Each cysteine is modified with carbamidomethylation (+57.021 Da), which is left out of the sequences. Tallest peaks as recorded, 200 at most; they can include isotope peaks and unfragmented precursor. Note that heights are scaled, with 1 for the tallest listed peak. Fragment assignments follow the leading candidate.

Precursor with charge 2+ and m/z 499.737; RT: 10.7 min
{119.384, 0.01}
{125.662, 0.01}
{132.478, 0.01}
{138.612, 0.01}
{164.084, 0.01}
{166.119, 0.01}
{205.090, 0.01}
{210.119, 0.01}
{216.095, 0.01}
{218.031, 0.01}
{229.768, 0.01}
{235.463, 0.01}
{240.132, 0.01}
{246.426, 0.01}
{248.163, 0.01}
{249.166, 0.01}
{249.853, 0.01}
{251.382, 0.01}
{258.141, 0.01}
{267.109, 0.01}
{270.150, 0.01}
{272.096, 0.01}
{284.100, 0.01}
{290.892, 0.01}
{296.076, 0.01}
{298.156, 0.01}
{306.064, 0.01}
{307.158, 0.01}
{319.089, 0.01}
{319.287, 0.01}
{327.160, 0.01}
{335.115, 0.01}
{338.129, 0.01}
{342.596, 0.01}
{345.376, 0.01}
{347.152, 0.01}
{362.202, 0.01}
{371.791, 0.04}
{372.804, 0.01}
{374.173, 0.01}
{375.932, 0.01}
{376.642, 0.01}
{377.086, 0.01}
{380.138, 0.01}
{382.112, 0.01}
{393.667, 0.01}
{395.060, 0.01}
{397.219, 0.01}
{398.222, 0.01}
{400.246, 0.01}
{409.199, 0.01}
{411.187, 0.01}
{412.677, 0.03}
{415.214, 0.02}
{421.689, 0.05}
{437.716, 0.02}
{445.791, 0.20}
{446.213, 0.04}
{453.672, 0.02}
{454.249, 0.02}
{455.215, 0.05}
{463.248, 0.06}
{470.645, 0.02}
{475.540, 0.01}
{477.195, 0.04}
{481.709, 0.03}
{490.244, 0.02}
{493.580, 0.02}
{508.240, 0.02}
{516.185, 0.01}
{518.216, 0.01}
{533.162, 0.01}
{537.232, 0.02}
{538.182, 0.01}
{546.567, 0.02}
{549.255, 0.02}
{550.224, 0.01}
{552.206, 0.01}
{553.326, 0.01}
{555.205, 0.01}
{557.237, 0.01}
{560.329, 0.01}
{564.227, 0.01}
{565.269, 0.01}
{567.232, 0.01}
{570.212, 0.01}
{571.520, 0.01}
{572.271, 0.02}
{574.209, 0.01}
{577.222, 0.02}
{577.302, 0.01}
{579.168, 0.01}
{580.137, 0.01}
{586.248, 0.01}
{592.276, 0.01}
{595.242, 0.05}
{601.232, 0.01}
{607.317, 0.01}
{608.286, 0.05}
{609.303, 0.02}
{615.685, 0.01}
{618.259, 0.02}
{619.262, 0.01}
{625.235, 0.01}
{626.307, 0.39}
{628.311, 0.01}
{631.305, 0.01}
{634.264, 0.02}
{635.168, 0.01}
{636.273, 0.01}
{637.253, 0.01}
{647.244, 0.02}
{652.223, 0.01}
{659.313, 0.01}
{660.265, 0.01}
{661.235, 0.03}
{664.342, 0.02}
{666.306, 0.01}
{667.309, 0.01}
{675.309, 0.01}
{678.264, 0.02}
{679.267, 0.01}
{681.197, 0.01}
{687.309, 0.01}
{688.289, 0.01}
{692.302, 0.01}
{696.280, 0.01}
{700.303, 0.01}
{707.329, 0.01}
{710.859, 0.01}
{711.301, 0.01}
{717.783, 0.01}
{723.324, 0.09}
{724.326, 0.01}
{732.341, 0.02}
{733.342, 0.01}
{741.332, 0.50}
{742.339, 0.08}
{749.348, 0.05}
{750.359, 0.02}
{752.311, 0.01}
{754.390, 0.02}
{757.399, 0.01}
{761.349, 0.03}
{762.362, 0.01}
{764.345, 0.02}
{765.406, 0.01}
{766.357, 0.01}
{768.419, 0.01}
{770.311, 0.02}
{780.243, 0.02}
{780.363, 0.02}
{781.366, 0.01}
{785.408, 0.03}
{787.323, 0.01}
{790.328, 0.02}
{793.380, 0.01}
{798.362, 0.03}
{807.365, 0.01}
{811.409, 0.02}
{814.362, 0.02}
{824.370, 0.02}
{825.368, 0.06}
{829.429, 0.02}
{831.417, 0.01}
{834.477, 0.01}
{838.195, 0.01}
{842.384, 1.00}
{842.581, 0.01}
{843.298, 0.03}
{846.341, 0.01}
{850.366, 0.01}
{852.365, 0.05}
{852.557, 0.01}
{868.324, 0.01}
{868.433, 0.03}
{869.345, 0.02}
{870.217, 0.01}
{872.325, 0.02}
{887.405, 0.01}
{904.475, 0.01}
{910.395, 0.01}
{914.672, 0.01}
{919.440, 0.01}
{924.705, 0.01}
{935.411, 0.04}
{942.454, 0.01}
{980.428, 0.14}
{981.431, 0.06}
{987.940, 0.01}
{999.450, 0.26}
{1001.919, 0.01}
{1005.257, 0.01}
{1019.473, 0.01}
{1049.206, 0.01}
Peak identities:
- y2, 248.16
- y3, 362.20
- y4, 463.25
- y5, 626.31
- y6, 741.33
- y7, 842.38
- y7^2, 421.69
- b3, 258.14
- b8, 852.37
- y4-NH3, 446.21
- y6-H2O, 723.32
- y7-H2O, 824.37
- y7-NH3, 825.37
- b3-H2O, 240.13
- b5-H2O, 518.22
- int TN, 216.10
- y2 isotope, 249.17
- y6-H2O isotope, 724.33
- y6 isotope, 742.34
Best candidate: GVTDYTNTK, very strong
Elemental formula: C42H67N11O17 | Calculated mass: 997.4716 Da | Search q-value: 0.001 | Species: Periconia digitata | Order not shown by the fragments: G1-V2

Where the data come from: Source species: Periconia digitata. Experimental condition: strain: Y3 (CNCM I-4278); material: mycelium. The protease used was trypsin. MS instrument: timsTOF Pro.